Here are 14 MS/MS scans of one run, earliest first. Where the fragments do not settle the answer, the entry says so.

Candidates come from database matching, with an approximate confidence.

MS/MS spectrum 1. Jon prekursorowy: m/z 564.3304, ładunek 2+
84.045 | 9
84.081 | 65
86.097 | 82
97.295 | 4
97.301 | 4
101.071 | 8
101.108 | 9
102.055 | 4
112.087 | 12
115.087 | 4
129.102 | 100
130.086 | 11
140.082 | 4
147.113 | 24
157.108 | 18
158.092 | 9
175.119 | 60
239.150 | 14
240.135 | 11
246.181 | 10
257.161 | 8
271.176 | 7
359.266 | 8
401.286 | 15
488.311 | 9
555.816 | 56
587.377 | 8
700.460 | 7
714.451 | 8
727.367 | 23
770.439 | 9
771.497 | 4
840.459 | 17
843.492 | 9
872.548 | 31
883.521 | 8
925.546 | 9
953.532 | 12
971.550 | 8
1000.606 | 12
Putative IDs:
1) REQAIELLR (almost certain)
Cleavage: one end was not made by the enzyme
Fragment annotation:
84.045 | 9 E-H2O immonium
84.081 | 65 ?
86.097 | 82 L/I immonium
97.295 | 4 ?
97.301 | 4 ?
101.071 | 8 Q immonium
101.108 | 9 ?
102.055 | 4 E immonium
112.087 | 12 R-NH3 immonium
115.087 | 4 ?
129.102 | 100 ?
130.086 | 11 ?
140.082 | 4 ?
147.113 | 24 ?
157.108 | 18 y1-H2O
158.092 | 9 y1-NH3
175.119 | 60 y1
239.150 | 14 ?
240.135 | 11 ?
246.181 | 10 ?
257.161 | 8 ?
271.176 | 7 y2-NH3
359.266 | 8 ?
401.286 | 15 y3
488.311 | 9 ?
555.816 | 56 prec-NH3++
587.377 | 8 ?
700.460 | 7 ?
714.451 | 8 y6
727.367 | 23 b6
770.439 | 9 ?
771.497 | 4 ?
840.459 | 17 b7
843.492 | 9 ?
872.548 | 31 ?
883.521 | 8 ?
925.546 | 9 a8
953.532 | 12 b8
971.550 | 8 y8
1000.606 | 12 ?

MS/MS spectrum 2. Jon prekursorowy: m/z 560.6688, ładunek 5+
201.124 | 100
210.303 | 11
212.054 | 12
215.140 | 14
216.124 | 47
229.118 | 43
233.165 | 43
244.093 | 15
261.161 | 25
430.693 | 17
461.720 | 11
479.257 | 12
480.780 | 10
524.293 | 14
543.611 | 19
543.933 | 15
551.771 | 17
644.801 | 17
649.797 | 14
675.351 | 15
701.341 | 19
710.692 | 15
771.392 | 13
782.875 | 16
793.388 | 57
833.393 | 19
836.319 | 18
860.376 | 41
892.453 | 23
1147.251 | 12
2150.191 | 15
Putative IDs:
1) AISSNM[Oxidation]REDITYLYKHPEGSDAER at M+1 (about even)
Fragment annotation:
201.124 | 100 ?
210.303 | 11 ?
212.054 | 12 ?
215.140 | 14 ?
216.124 | 47 ?
229.118 | 43 ?
233.165 | 43 ?
244.093 | 15 ?
261.161 | 25 ?
430.693 | 17 y8++
461.720 | 11 ?
479.257 | 12 ?
480.780 | 10 ?
524.293 | 14 ?
543.611 | 19 ?
543.933 | 15 ?
551.771 | 17 ?
644.801 | 17 y11++
649.797 | 14 ?
675.351 | 15 ?
701.341 | 19 y12++
710.692 | 15 ?
771.392 | 13 ?
782.875 | 16 y13++
793.388 | 57 ?
833.393 | 19 y14++
836.319 | 18 ?
860.376 | 41 y8
892.453 | 23 ?
1147.251 | 12 ?
2150.191 | 15 ?

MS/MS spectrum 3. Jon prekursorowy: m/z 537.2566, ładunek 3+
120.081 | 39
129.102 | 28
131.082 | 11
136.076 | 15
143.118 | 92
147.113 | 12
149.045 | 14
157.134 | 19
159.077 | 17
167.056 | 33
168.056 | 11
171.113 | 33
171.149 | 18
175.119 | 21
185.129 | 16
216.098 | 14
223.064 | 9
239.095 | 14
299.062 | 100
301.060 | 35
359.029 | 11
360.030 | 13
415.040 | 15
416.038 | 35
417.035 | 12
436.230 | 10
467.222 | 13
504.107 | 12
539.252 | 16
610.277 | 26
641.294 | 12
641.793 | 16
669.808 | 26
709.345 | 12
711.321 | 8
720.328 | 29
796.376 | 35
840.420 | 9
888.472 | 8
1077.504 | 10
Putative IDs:
1) GLTGGFGSHSVC[Propionamide]GGFR (highly likely)
Fragment annotation:
120.081 | 39 F immonium
129.102 | 28 ?
131.082 | 11 internal TG-CO
136.076 | 15 ?
143.118 | 92 a2
147.113 | 12 ?
149.045 | 14 ?
157.134 | 19 ?
159.077 | 17 internal TG
167.056 | 33 ?
168.056 | 11 ?
171.113 | 33 b2
171.149 | 18 ?
175.119 | 21 y1
185.129 | 16 ?
216.098 | 14 internal TGG
223.064 | 9 ?
239.095 | 14 ?
299.062 | 100 ?
301.060 | 35 ?
359.029 | 11 ?
360.030 | 13 ?
415.040 | 15 ?
416.038 | 35 ?
417.035 | 12 ?
436.230 | 10 y4
467.222 | 13 y8++
504.107 | 12 ?
539.252 | 16 y10++
610.277 | 26 y5
641.294 | 12 y12++
641.793 | 16 y12++ isotope
669.808 | 26 y13++
709.345 | 12 y6
711.321 | 8 y14-H2O++
720.328 | 29 y14++
796.376 | 35 y7
840.420 | 9 ?
888.472 | 8 ?
1077.504 | 10 ?

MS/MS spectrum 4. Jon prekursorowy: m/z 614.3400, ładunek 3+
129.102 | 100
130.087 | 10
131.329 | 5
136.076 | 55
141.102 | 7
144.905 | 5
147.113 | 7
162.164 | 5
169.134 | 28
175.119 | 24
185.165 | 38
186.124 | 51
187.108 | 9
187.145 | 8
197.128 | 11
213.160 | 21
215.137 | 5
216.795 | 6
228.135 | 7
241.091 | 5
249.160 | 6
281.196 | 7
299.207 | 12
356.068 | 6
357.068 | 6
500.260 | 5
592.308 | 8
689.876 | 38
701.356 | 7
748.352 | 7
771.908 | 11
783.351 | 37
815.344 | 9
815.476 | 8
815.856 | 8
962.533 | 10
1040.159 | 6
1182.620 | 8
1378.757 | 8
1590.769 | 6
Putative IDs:
1) GKIYPVGYFTKENPVK at M+1 (highly likely)
Fragment annotation:
129.102 | 100 y1-H2O
130.087 | 10 y1-NH3
131.329 | 5 ?
136.076 | 55 Y immonium
141.102 | 7 b3-H2O++
144.905 | 5 ?
147.113 | 7 y1
162.164 | 5 ?
169.134 | 28 ?
175.119 | 24 ?
185.165 | 38 ?
186.124 | 51 b2
187.108 | 9 ?
187.145 | 8 ?
197.128 | 11 ?
213.160 | 21 ?
215.137 | 5 ?
216.795 | 6 ?
228.135 | 7 ?
241.091 | 5 ?
249.160 | 6 ?
281.196 | 7 b3-H2O
299.207 | 12 b3
356.068 | 6 ?
357.068 | 6 ?
500.260 | 5 ?
592.308 | 8 ?
689.876 | 38 y12++
701.356 | 7 ?
748.352 | 7 ?
771.908 | 11 ?
783.351 | 37 ?
815.344 | 9 ?
815.476 | 8 y7
815.856 | 8 ?
962.533 | 10 y8
1040.159 | 6 ?
1182.620 | 8 y10
1378.757 | 8 y12
1590.769 | 6 ?

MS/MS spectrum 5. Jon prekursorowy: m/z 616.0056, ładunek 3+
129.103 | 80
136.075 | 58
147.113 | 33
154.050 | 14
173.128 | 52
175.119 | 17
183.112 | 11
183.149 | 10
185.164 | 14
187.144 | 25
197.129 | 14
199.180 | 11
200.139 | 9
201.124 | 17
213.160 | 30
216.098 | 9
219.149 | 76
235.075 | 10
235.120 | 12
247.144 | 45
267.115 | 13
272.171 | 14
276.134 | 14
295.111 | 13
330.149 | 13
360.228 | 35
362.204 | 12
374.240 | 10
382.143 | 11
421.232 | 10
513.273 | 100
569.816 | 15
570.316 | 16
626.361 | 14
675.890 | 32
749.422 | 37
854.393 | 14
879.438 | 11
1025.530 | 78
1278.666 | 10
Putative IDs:
1) LSM[Oxidation]FVLLPSHSKDNLK at M+1 (almost certain)
Fragment annotation:
129.103 | 80 y1-H2O
136.075 | 58 ?
147.113 | 33 y1
154.050 | 14 ?
173.128 | 52 a2
175.119 | 17 ?
183.112 | 11 b2-H2O
183.149 | 10 ?
185.164 | 14 internal VL-CO
187.144 | 25 ?
197.129 | 14 ?
199.180 | 11 ?
200.139 | 9 ?
201.124 | 17 b2
213.160 | 30 internal VL
216.098 | 9 ?
219.149 | 76 internal FV-CO
235.075 | 10 internal SM[Oxidation]
235.120 | 12 ?
247.144 | 45 internal FV
267.115 | 13 internal M[Oxidation]F-CO
272.171 | 14 ?
276.134 | 14 ?
295.111 | 13 internal M[Oxidation]F
330.149 | 13 b3-H2O
360.228 | 35 internal FVL
362.204 | 12 ?
374.240 | 10 y3
382.143 | 11 internal SM[Oxidation]F
421.232 | 10 y7++
513.273 | 100 y9++
569.816 | 15 y10++
570.316 | 16 y10++ isotope
626.361 | 14 y11++
675.890 | 32 y12++
749.422 | 37 y13++
854.393 | 14 ?
879.438 | 11 ?
1025.530 | 78 y9
1278.666 | 10 ?

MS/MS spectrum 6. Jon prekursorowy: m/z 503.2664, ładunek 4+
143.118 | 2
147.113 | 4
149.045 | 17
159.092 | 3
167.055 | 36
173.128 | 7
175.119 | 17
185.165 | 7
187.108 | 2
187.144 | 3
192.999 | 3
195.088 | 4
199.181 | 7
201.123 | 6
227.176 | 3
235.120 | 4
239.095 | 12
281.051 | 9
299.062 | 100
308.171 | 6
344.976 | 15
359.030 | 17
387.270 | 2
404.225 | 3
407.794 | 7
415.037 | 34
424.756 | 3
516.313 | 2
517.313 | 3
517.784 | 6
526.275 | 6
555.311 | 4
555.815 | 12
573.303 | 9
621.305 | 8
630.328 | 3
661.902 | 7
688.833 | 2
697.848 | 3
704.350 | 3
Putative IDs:
1) LGHPDTLNQGEFK[Carbamidomethyl]ELVR (less likely)
Fragment annotation:
143.118 | 2 a2
147.113 | 4 ?
149.045 | 17 ?
159.092 | 3 ?
167.055 | 36 ?
173.128 | 7 ?
175.119 | 17 y1
185.165 | 7 ?
187.108 | 2 ?
187.144 | 3 ?
192.999 | 3 ?
195.088 | 4 ?
199.181 | 7 ?
201.123 | 6 ?
227.176 | 3 ?
235.120 | 4 ?
239.095 | 12 ?
281.051 | 9 ?
299.062 | 100 ?
308.171 | 6 b3
344.976 | 15 ?
359.030 | 17 ?
387.270 | 2 y3
404.225 | 3 ?
407.794 | 7 ?
415.037 | 34 ?
424.756 | 3 y6++
516.313 | 2 y4
517.313 | 3 ?
517.784 | 6 y8++
526.275 | 6 ?
555.311 | 4 ?
555.815 | 12 ?
573.303 | 9 y9-NH3++
621.305 | 8 b6
630.328 | 3 y10-NH3++
661.902 | 7 ?
688.833 | 2 ?
697.848 | 3 ?
704.350 | 3 ?

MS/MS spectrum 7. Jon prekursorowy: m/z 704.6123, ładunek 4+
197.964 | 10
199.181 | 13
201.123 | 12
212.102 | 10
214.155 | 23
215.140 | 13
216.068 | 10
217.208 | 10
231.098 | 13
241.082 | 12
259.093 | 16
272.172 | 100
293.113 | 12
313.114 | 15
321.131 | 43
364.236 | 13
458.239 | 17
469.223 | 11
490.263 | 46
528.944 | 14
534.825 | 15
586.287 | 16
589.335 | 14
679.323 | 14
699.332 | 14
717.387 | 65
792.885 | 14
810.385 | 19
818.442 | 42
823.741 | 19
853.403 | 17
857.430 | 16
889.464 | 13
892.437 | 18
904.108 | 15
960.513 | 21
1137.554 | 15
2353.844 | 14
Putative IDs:
1) IIHKTFVEVDEN[Deamidated]GTQAAAATGAVVSER at M+1 (highly likely)
Fragment annotation:
197.964 | 10 ?
199.181 | 13 a2
201.123 | 12 ?
212.102 | 10 ?
214.155 | 23 ?
215.140 | 13 ?
216.068 | 10 ?
217.208 | 10 ?
231.098 | 13 ?
241.082 | 12 ?
259.093 | 16 ?
272.172 | 100 ?
293.113 | 12 ?
313.114 | 15 ?
321.131 | 43 ?
364.236 | 13 b3
458.239 | 17 ?
469.223 | 11 ?
490.263 | 46 y4
528.944 | 14 b14+++
534.825 | 15 ?
586.287 | 16 ?
589.335 | 14 y5
679.323 | 14 ?
699.332 | 14 ?
717.387 | 65 y7
792.885 | 14 b14++
810.385 | 19 ?
818.442 | 42 y8
823.741 | 19 ?
853.403 | 17 ?
857.430 | 16 ?
889.464 | 13 y9
892.437 | 18 b16++
904.108 | 15 ?
960.513 | 21 y10
1137.554 | 15 ?
2353.844 | 14 ?

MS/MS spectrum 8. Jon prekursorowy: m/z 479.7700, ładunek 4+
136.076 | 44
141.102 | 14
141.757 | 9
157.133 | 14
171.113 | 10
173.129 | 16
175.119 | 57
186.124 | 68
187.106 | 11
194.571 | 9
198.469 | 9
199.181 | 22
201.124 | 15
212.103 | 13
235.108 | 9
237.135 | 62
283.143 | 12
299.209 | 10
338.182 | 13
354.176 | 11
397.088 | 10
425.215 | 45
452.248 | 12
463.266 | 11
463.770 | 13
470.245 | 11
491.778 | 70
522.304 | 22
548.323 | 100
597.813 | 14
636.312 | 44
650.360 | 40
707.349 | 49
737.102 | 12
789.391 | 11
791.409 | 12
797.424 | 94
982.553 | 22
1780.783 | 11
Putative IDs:
1) VHTSPNAIIGKFQFTVR at M+1 (almost certain)
Fragment annotation:
136.076 | 44 ?
141.102 | 14 ?
141.757 | 9 ?
157.133 | 14 ?
171.113 | 10 internal IG
173.129 | 16 internal TV-CO
175.119 | 57 y1
186.124 | 68 internal GK
187.106 | 11 ?
194.571 | 9 ?
198.469 | 9 ?
199.181 | 22 ?
201.124 | 15 internal TV
212.103 | 13 internal PN
235.108 | 9 ?
237.135 | 62 b2
283.143 | 12 internal PNA
299.209 | 10 internal IGK
338.182 | 13 b3
354.176 | 11 b7++
397.088 | 10 ?
425.215 | 45 b4
452.248 | 12 ?
463.266 | 11 y7++
463.770 | 13 y7++ isotope
470.245 | 11 ?
491.778 | 70 y8++
522.304 | 22 y4
548.323 | 100 y9++
597.813 | 14 ?
636.312 | 44 b6
650.360 | 40 y5
707.349 | 49 b7
737.102 | 12 ?
789.391 | 11 ?
791.409 | 12 ?
797.424 | 94 y6
982.553 | 22 y8
1780.783 | 11 ?

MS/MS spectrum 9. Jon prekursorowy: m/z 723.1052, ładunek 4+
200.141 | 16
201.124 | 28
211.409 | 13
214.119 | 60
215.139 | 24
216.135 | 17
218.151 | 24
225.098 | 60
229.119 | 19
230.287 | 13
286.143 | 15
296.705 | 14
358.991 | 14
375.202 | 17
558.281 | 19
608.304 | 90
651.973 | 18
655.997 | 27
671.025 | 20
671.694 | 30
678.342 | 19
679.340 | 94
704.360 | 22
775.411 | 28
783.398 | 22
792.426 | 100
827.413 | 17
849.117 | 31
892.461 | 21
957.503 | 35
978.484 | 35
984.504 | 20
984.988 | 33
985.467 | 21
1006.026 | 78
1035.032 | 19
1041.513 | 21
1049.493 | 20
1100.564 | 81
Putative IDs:
1) SHC[Carbamidomethyl]LKLEENIKTAEEQ[Deamidated]GELAFQDAK (about even)
2) SHC[Carbamidomethyl]LKLEEN[Deamidated]IKTAEEQGELAFQDAK (less likely)
3) SHC[Carbamidomethyl]LKLEENIKTAEEQGELAFQDAK at M+1 (less likely)
The 1 Da shift has two readings: isotope or deamidation.
Fragment annotation (top candidate):
200.141 | 16 y2-H2O
201.124 | 28 y2-NH3
211.409 | 13 ?
214.119 | 60 ?
215.139 | 24 ?
216.135 | 17 ?
218.151 | 24 y2
225.098 | 60 b2
229.119 | 19 ?
230.287 | 13 ?
286.143 | 15 ?
296.705 | 14 ?
358.991 | 14 ?
375.202 | 17 ?
558.281 | 19 ?
608.304 | 90 y5
651.973 | 18 ?
655.997 | 27 ?
671.025 | 20 ?
671.694 | 30 ?
678.342 | 19 ?
679.340 | 94 y6
704.360 | 22 ?
775.411 | 28 y7-NH3
783.398 | 22 ?
792.426 | 100 y7
827.413 | 17 b14++
849.117 | 31 ?
892.461 | 21 ?
957.503 | 35 ?
978.484 | 35 y9
984.504 | 20 ?
984.988 | 33 ?
985.467 | 21 ?
1006.026 | 78 ?
1035.032 | 19 ?
1041.513 | 21 ?
1049.493 | 20 b18++
1100.564 | 81 ?

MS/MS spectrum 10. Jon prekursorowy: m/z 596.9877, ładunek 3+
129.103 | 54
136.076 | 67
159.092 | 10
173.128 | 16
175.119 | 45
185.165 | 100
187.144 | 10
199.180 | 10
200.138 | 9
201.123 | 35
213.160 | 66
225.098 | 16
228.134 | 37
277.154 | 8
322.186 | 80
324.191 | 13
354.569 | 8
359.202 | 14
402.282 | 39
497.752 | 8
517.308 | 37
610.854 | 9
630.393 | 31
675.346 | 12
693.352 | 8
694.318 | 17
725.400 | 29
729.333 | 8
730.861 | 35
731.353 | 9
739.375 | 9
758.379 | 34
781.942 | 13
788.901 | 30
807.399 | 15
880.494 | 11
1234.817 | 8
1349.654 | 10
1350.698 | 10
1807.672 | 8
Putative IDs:
1) LVVQIDN[Deamidated]AKLAADDFR (about even)
2) LVVEIDNAKLAADDFR (less likely)
3) LVVQ[Deamidated]IDNAKLAADDFR (less likely)
Fragment annotation (top candidate):
129.103 | 54 ?
136.076 | 67 ?
159.092 | 10 ?
173.128 | 16 ?
175.119 | 45 y1
185.165 | 100 a2
187.144 | 10 ?
199.180 | 10 ?
200.138 | 9 internal AK
201.123 | 35 ?
213.160 | 66 b2
225.098 | 16 ?
228.134 | 37 internal VQ
277.154 | 8 ?
322.186 | 80 y2
324.191 | 13 ?
354.569 | 8 ?
359.202 | 14 ?
402.282 | 39 ?
497.752 | 8 ?
517.308 | 37 ?
610.854 | 9 b12-NH3++
630.393 | 31 ?
675.346 | 12 y12++
693.352 | 8 ?
694.318 | 17 y6
725.400 | 29 ?
729.333 | 8 ?
730.861 | 35 y13-NH3++
731.353 | 9 ?
739.375 | 9 y13++
758.379 | 34 ?
781.942 | 13 ?
788.901 | 30 y14++
807.399 | 15 y7
880.494 | 11 ?
1234.817 | 8 ?
1349.654 | 10 y12
1350.698 | 10 ?
1807.672 | 8 ?

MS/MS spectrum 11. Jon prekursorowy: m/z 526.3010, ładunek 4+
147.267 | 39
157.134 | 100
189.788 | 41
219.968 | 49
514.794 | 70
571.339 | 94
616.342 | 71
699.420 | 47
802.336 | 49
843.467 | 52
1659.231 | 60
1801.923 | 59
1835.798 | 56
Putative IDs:
1) ALNDKFASLIGKVQALEQR at M+1 (about even)
Fragment annotation:
147.267 | 39 ?
157.134 | 100 a2
189.788 | 41 ?
219.968 | 49 ?
514.794 | 70 y9++
571.339 | 94 y10++
616.342 | 71 y5
699.420 | 47 ?
802.336 | 49 ?
843.467 | 52 y7
1659.231 | 60 ?
1801.923 | 59 ?
1835.798 | 56 ?

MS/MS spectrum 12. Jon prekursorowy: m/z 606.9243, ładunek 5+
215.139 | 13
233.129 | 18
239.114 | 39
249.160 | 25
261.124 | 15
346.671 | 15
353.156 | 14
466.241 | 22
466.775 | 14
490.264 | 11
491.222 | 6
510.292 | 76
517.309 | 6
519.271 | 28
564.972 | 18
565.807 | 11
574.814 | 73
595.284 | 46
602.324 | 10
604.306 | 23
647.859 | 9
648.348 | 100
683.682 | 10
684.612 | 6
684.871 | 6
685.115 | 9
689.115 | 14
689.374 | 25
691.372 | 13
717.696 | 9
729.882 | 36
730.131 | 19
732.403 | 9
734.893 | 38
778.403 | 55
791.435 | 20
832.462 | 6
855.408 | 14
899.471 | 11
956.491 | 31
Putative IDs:
1) LYEEEIRVLQSHISDTSVVVKLDNSR at M+1 (about even)
Fragment annotation:
215.139 | 13 ?
233.129 | 18 ?
239.114 | 39 ?
249.160 | 25 a2
261.124 | 15 ?
346.671 | 15 ?
353.156 | 14 ?
466.241 | 22 ?
466.775 | 14 ?
490.264 | 11 ?
491.222 | 6 y4
510.292 | 76 ?
517.309 | 6 ?
519.271 | 28 ?
564.972 | 18 ?
565.807 | 11 ?
574.814 | 73 ?
595.284 | 46 ?
602.324 | 10 ?
604.306 | 23 y5
647.859 | 9 ?
648.348 | 100 ?
683.682 | 10 ?
684.612 | 6 ?
684.871 | 6 ?
685.115 | 9 ?
689.115 | 14 ?
689.374 | 25 ?
691.372 | 13 ?
717.696 | 9 ?
729.882 | 36 ?
730.131 | 19 ?
732.403 | 9 y6
734.893 | 38 ?
778.403 | 55 ?
791.435 | 20 ?
832.462 | 6 y22+++
855.408 | 14 ?
899.471 | 11 ?
956.491 | 31 ?

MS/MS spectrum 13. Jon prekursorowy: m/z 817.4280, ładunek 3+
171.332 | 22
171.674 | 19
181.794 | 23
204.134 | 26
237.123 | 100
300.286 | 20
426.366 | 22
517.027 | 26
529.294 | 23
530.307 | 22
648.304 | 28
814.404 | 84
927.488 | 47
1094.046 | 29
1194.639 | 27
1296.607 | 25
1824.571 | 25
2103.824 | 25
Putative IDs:
1) TYESSDRITLELLIGNNPEVGK at M+2 (about even)
Fragment annotation:
171.332 | 22 ?
171.674 | 19 ?
181.794 | 23 ?
204.134 | 26 y2
237.123 | 100 a2
300.286 | 20 ?
426.366 | 22 ?
517.027 | 26 ?
529.294 | 23 y5
530.307 | 22 ?
648.304 | 28 b11++
814.404 | 84 y8
927.488 | 47 y9
1094.046 | 29 ?
1194.639 | 27 ?
1296.607 | 25 ?
1824.571 | 25 ?
2103.824 | 25 ?

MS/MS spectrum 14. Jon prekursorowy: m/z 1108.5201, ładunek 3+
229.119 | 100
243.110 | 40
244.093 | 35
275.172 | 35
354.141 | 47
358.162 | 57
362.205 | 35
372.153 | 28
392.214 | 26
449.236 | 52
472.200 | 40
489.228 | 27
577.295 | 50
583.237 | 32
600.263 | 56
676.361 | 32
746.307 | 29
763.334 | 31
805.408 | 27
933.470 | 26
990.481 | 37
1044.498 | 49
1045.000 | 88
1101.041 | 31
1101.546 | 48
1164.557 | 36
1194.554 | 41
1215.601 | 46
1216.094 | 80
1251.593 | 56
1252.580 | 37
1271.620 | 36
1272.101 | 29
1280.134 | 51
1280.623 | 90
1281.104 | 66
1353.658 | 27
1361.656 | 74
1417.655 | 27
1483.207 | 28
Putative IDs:
1) DSC[Carbamidomethyl]QGDSGGPVVC[Carbamidomethyl]SGKLQGIVSWGSGC[Carbamidomethyl]AQKNK (less likely)
2) VFTVHPNLC[Carbamidomethyl]FHYSWVAEDHQGAQHTANR at M+2 (less likely)
More than one sequence is compatible with the scan.
Fragment annotation (top candidate):
229.119 | 100 ?
243.110 | 40 ?
244.093 | 35 ?
275.172 | 35 ?
354.141 | 47 ?
358.162 | 57 ?
362.205 | 35 ?
372.153 | 28 ?
392.214 | 26 ?
449.236 | 52 ?
472.200 | 40 ?
489.228 | 27 ?
577.295 | 50 ?
583.237 | 32 ?
600.263 | 56 ?
676.361 | 32 ?
746.307 | 29 ?
763.334 | 31 ?
805.408 | 27 y7
933.470 | 26 ?
990.481 | 37 ?
1044.498 | 49 ?
1045.000 | 88 ?
1101.041 | 31 ?
1101.546 | 48 ?
1164.557 | 36 ?
1194.554 | 41 ?
1215.601 | 46 ?
1216.094 | 80 ?
1251.593 | 56 ?
1252.580 | 37 ?
1271.620 | 36 ?
1272.101 | 29 ?
1280.134 | 51 ?
1280.623 | 90 ?
1281.104 | 66 ?
1353.658 | 27 ?
1361.656 | 74 ?
1417.655 | 27 ?
1483.207 | 28 ?

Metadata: Proteolytic enzyme: trypsin. Acquisition was done on Q Exactive.